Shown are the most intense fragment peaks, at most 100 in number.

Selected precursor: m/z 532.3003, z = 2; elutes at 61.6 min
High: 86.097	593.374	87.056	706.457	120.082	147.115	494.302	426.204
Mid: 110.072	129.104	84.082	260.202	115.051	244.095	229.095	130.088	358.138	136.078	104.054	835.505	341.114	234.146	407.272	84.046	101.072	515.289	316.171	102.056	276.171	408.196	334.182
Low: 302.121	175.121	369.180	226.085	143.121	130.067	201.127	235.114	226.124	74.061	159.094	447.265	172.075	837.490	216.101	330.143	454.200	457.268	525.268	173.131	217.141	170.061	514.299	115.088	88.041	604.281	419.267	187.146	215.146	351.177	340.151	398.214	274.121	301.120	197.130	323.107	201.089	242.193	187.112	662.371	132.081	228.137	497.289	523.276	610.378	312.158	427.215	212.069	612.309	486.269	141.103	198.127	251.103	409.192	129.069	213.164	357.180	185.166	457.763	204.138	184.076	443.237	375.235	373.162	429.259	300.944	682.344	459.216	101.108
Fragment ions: 147.115 y1 +K, 260.202 y2 +L, 407.272 y3 +F, 494.302 y4 +S, 593.374 y5 +V, 706.457 y6 +I, 835.505 y7 +E, 115.051 b2 +GG, 229.095 b3 +N, 358.138 b4 +E, 129.104 y1-H2O, 130.088 y1-NH3, 212.069 b3-NH3, 341.114 b4-NH3, 454.200 b5-NH3, 87.056 a2, 330.143 a4, 172.075 int(GN), 187.112 int(VS), 216.101 int(NE-CO), 226.085 int(NE-H2O), 244.095 int(NE), 316.171 int(VSF-H2O), 334.182 int(VSF), 357.180 int(NEI), 447.265 int(IVSF), 84.046 immonium E-H2O, 84.082 immonium K-NH3, 86.097 immonium L/I, 101.108 immonium K, 102.056 immonium E, 120.082 immonium F
ID: GGNEIVSFLK, probability 99%
PTMs: none; Molecular formula: C48H78N12O15; Calculated mass: 1062.5710 Da; Error: +14.2 ppm; Matched intensity: 62%; Cleavages seen: 8 of 9; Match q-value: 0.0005; Source protein: Dolichol-phosphate mannosyltransferase subunit 1 (DPM1, O60762); Observed mass: 1062.586 Da; Termini: one end was not made by the enzyme; Residues the ladder does not order: none

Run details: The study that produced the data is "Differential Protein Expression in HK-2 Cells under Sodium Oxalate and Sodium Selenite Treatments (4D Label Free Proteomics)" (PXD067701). The biological source of the sample is Homo sapiens. Enzyme: trypsin. The fragmentation method was HCD, and the measurements were made on Q Exactive.